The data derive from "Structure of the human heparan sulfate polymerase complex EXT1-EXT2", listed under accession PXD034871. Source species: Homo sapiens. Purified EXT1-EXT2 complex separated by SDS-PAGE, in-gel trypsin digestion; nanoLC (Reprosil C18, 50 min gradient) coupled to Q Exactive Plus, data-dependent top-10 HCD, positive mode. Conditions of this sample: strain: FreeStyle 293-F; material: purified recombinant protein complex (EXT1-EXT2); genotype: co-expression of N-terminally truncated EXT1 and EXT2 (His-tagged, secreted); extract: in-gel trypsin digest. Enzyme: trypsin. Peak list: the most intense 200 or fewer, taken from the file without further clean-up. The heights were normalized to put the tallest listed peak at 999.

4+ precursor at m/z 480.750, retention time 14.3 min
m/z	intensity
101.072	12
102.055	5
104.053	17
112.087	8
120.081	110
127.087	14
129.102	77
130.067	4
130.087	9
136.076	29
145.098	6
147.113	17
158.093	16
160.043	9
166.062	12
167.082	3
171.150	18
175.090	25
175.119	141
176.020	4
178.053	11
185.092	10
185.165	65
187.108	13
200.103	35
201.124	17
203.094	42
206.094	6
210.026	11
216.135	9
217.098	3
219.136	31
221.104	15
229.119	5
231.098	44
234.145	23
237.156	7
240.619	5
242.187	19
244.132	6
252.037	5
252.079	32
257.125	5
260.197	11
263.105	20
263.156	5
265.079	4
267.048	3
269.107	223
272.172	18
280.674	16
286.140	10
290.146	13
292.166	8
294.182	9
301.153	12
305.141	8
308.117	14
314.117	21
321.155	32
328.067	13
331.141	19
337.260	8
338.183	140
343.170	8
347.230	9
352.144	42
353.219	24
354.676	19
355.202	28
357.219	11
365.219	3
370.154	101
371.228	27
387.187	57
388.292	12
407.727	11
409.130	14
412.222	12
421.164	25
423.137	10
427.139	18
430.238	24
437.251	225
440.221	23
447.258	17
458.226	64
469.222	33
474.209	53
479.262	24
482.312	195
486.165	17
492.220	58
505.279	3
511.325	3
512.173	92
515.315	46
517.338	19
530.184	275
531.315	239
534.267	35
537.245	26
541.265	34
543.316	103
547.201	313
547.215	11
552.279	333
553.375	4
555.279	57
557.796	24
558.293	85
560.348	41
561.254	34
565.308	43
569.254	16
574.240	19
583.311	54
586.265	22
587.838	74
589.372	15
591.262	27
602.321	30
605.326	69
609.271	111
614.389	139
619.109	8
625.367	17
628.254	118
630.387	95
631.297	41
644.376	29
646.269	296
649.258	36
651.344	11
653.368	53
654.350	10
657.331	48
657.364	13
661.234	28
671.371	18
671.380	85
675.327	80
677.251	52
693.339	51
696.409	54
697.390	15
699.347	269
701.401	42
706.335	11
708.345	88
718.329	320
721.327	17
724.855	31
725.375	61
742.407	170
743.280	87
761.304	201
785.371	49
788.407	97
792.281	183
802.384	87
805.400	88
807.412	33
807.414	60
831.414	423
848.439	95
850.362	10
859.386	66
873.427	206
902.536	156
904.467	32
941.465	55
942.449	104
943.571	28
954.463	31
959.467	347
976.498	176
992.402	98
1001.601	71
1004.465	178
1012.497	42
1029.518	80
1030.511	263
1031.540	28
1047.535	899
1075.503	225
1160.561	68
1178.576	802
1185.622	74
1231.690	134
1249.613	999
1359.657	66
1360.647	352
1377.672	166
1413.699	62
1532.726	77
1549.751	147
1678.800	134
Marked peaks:
175.12	y1 +R
290.15	y2 +D
492.22	y3 +W[Oxidation]
848.44	y6 +LSR
976.50	y7 +Q
1047.54	y8 +A
1178.58	y9 +M
1249.61	y10 +A
1377.67	y11 +Q
724.86	y12 2+ +A
1549.75	y13 +T
1678.80	y14 +E
242.19	b2 +IK
371.23	b3 +E
543.32	b5 +TA
671.38	b6 +Q
742.41	b7 +A
1185.62	b11
158.09	y1-NH3
474.21	y3-H2O
631.30	y4-NH3
718.33	y5-NH3
831.41	y6-NH3
959.47	y7-NH3
1029.52	y8-H2O
1030.51	y8-NH3
1160.56	y9-H2O
1359.66	y11-H2O
1360.65	y11-NH3
1532.73	y13-NH3
353.22	b3-H2O
263.16	b5-H2O 2+
653.37	b6-H2O
654.35	b6-NH3
807.41	b14-NH3 2+
200.10	internal-AQ
201.12	internal-LS
231.10	internal-ET
301.15	internal-TAQ
331.14	internal-QAM
101.07	imm(Q)
102.06	imm(E)
104.05	imm(M)
112.09	imm(R-NH3)
Best match: IKETAQAMAQLSRW[Oxidation]DR
Estimated probability: 95%
Molecular formula: C81H134N26O26S
Order not fixed by the main ion series: I1-K2, S12-R13